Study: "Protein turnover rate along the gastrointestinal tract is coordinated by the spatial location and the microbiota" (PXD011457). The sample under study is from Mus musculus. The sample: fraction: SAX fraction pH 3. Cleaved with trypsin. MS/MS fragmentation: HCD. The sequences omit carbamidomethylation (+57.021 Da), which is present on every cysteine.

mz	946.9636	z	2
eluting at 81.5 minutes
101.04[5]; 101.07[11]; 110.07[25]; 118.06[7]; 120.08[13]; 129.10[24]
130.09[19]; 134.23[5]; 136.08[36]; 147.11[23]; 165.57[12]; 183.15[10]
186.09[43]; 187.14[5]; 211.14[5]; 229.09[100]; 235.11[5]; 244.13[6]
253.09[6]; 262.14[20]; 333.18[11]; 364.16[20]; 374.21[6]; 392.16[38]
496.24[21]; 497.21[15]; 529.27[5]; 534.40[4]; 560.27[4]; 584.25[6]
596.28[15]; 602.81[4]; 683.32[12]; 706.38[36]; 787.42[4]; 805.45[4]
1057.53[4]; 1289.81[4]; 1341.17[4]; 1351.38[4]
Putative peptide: [Carbamyl]-GQYISPFHDVPIYADK (prob. 0.90)
Modifications: carbamylation on the N-terminus | Formula: C88H125N21O26 | Calculated monoisotopic mass: 1891.9105 Da | Backbone bonds with an ion: 11 of 15 | Measured neutral mass: 1891.913 Da | Residues whose order the peaks leave open: I4-P6, H8-D9, P11-I12
Peak identities:
m/z 147.11: y1
m/z 262.14: y2
m/z 333.18: y3
m/z 496.24: y4
m/z 706.38: y6
m/z 805.45: y7
m/z 1057.53: y9
m/z 529.27: y9++
m/z 602.81: y10++
m/z 101.04: b1
m/z 229.09: b2
m/z 392.16: b3
m/z 129.10: y1-H2O
m/z 130.09: y1-NH3
m/z 244.13: y2-H2O
m/z 364.16: a3
m/z 183.15: internal PI-CO
m/z 211.14: internal PI
m/z 235.11: internal YA
m/z 253.09: internal HD
m/z 374.21: internal PIY
m/z 497.21: internal PFHD
m/z 560.27: internal PIYAD
m/z 596.28: internal PFHDV
m/z 101.07: immonium Q
m/z 110.07: immonium H
m/z 120.08: immonium F
m/z 136.08: immonium Y